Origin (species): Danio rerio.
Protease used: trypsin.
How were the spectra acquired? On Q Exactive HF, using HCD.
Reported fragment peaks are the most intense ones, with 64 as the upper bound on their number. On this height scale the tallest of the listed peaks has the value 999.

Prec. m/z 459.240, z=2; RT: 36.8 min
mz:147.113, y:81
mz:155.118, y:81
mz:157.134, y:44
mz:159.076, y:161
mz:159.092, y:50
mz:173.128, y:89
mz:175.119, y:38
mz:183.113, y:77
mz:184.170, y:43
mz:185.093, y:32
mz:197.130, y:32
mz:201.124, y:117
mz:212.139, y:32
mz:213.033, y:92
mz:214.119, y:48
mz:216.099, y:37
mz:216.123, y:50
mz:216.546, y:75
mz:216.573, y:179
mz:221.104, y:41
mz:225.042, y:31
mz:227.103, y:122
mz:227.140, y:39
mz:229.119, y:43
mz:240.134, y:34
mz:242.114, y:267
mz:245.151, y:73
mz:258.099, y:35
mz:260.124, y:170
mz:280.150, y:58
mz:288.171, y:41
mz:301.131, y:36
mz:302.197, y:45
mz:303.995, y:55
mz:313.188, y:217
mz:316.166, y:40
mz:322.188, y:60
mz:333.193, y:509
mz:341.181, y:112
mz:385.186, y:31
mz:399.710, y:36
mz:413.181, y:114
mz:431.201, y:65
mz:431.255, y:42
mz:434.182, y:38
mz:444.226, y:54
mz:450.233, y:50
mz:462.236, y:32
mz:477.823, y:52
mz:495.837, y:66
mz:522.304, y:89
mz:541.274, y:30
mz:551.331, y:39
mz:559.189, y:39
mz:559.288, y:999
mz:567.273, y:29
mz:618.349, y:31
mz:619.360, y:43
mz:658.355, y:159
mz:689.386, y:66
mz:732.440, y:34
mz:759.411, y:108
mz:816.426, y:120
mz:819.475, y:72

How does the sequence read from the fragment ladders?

Neutral mass 916.465 Da (precursor m/z 459.240, 2+).

We read the y series from the C-terminus, starting from water plus a proton (19.018):
y1 147.113: +128.095 = K
y2 333.193: +186.080 = W
y3 462.236: +129.043 = E
y4 559.288: +97.052 = P
y5 658.355: +99.067 = V
y6 759.411: +101.056 = T
y7 816.426: +57.015 = G
Subtracting the last y ion from MH+: 101.05 = T

Stepping through the b ions from the N-terminus, beginning from a proton (1.007):
b2 159.076: +158.069 = a mass that would fit A + S, or G + T
b3 260.124: +101.048 = T

The matching sequence is TGTVPEWK, which has a calculated mass of 916.465 Da.

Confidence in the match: near certain, 99%
Assignments: 147.113 is y(1) | 333.193 is y(2) | 462.236 is y(3) | 559.288 is y(4) | 280.150 is y(4)(2+) | 658.355 is y(5) | 759.411 is y(6) | 816.426 is y(7) | 159.076 is b(2) | 260.124 is b(3) | 316.166 is y(2)-NH3 | 444.226 is y(3)-H2O | 541.274 is y(4)-H2O | 399.710 is y(7)-H2O(2+) | 242.114 is b(3)-H2O | 341.181 is b(4)-H2O | 567.273 is b(6)-H2O | 450.233 is prec-H2O(2+) | 173.128 is int TV-CO | 183.113 is int TV-H2O | 197.130 is int VP | 201.124 is int TV | 227.103 is int PE | 413.181 is int PEW | 159.092 is imm W